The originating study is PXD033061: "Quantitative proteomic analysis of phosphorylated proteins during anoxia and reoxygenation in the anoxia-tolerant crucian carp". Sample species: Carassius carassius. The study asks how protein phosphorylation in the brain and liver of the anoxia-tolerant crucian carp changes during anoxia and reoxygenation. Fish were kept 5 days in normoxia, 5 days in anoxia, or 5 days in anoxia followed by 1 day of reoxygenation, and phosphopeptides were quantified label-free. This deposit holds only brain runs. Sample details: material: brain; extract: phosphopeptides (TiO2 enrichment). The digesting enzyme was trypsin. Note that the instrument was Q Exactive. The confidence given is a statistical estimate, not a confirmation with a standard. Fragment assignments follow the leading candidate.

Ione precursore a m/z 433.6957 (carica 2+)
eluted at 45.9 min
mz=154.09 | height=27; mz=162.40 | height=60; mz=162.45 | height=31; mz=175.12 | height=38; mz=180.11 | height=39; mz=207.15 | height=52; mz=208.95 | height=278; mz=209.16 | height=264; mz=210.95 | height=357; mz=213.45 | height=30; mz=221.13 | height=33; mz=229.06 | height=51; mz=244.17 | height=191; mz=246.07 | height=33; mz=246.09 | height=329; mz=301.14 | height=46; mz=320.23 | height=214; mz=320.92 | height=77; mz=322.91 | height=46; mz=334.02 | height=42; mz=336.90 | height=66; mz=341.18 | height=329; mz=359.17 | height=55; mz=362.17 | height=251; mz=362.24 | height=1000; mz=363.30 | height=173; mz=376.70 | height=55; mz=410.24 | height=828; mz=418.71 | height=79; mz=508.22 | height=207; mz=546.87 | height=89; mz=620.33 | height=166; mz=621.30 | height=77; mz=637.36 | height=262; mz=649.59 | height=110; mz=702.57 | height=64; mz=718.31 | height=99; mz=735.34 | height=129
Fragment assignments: 229.06 (b2-17), 244.17 (y2), 246.09 (b2), 359.17 (b3), 410.24 (y4-98), 508.22 (y4), 621.30 (y5), 637.36 (y6-98), 735.34 (y6)
Peptide candidates:
1. MNLPS[Phospho]PK: 98%
PTMs: phosphorylation on S5
Formula: C34H60N9O13PS
Calculated mass: 865.3769 Da
Error: -0.1 ppm
Matched intensity: 34%
Bonds covered: 4 of 6
Neutral mass: 865.377 Da
Order taken from the database: P4-S5, P6-K7